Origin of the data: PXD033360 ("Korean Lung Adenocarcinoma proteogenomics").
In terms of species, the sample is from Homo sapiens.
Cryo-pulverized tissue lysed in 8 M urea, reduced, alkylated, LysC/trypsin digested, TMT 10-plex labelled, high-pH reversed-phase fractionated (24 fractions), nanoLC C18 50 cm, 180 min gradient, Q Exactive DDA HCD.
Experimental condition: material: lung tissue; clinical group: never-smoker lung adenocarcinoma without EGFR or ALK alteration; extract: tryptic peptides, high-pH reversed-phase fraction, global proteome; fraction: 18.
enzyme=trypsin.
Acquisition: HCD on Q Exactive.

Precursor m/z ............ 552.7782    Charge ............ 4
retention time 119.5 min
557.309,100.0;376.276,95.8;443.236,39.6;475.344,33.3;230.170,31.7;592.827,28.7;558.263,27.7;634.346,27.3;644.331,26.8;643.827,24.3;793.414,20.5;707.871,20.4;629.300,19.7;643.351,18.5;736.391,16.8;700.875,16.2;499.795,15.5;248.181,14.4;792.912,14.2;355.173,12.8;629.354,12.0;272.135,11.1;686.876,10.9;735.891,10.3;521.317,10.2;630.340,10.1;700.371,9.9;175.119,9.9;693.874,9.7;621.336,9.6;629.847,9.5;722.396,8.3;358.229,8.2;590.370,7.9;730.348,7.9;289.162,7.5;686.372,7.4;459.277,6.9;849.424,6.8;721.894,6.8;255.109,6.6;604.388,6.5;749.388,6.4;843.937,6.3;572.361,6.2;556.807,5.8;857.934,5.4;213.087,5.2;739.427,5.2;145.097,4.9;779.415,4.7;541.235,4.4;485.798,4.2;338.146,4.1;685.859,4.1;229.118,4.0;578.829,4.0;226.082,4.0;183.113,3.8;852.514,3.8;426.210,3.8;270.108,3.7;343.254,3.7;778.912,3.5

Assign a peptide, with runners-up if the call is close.
  (+229.16)-LQRELEDATETADAM(+15.99)NR	90%

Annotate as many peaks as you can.
175.119 y1; 230.170 cleaved tag; 272.135 y2-17; 289.162 y2; 338.146 y6-18(2+); 343.254 b1; 443.236 y4-64; 499.795 b6(2+); 557.309 b7(2+); 558.263 y5-64; 592.827 b8(2+); 629.300 y6-64; 634.346 b9-18(2+); 643.351 b9(2+); 707.871 b10(2+); 730.348 y7-64; 739.427 b4-17; 749.388 b11-18(2+); 852.514 b5-17

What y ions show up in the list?
y1 and y2.

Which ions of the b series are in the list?
b1, b6, b7, b8, b9 and b10.

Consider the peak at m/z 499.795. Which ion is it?
mz=499.795; ion=b6(2+); description=the first 6 residues (LQRELE), charge 2+

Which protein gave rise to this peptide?
Myosin-9 (MYH9, P35579), residues 1896 to 1912.